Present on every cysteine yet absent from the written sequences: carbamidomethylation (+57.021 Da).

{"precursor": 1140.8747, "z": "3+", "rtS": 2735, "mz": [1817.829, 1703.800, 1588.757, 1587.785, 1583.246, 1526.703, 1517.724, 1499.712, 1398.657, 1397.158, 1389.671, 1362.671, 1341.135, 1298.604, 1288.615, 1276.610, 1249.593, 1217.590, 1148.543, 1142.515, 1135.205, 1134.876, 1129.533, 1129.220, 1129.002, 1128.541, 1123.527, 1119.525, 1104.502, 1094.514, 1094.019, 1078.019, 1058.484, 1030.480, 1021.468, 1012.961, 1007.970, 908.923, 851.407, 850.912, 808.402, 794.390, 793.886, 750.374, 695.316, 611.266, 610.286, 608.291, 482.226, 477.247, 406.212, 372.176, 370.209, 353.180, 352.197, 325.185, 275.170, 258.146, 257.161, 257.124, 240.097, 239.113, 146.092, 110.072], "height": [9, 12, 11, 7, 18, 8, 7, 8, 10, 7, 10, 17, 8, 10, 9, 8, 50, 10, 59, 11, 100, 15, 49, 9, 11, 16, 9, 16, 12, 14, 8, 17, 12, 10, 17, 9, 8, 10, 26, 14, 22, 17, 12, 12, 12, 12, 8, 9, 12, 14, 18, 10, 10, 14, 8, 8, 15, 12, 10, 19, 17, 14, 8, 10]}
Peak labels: 275.17 y2 +QK; 406.21 y3 +M; 477.25 y4 +A; 608.29 y5 +M; 695.32 y6 +S; 808.40 y7 +L; 1148.54 y10 +PQD; 1249.59 y11 +T; 1362.67 y12 +I; 1499.71 y13 +H; 750.37 y13++; 793.89 y14++ +S; 850.91 y15++ +N; 1007.97 y18++ +QAN[Deamidated]; 1058.48 y19++ +T; 1094.02 y20++ +A; 1397.16 y25++; 257.12 b2 +QQ; 370.21 b3 +I; 257.16 y2-H2O; 258.15 y2-NH3; 239.11 b2-H2O; 240.10 b2-NH3; 352.20 b3-H2O; 353.18 b3-NH3; 482.23 b4-NH3; 610.29 b5-H2O; 611.27 b5-NH3; 1104.50 b9-NH3; 1217.59 b10-NH3; 1288.62 b11-NH3; 1389.67 b12-NH3; 1517.72 b13-NH3; 1587.79 b14-H2O; 1588.76 b14-NH3; 794.39 b14-H2O++; 1703.80 b15-NH3; 1817.83 b16-NH3; 908.92 b16-H2O++; 1021.47 b18-NH3++; 1078.02 b19-NH3++; 1128.54 b20-NH3++; 1298.60 b23-NH3++; 1398.66 b25-NH3++; 1134.88 precursor-H2O+++; 1135.21 precursor-NH3+++; 372.18 internal IEE; 110.07 H immonium; 851.41 y15++ 13C; 1094.51 y20++ 13C
Best match: QQIEELENHLATQAN[Deamidated]NSHITPQDLSMAMQK
Confidence: possible
Could also be: QQIEELENHLATQANN[Deamidated]SHITPQDLSMAMQK - unlikely; QQIEELENHLATQ[Deamidated]ANNSHITPQDLSMAMQK - unlikely
Same sequence; the site is what is uncertain.
From protein: Nucleoporin p58/p45 (NUP58, Q9BVL2)
Position in protein: 362-391
Taxon: Homo sapiens
Precursor neutral mass: 3419.602 Da

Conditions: Taxonomy: Homo sapiens. The sample was digested using trypsin. Fragment ions were generated by HCD.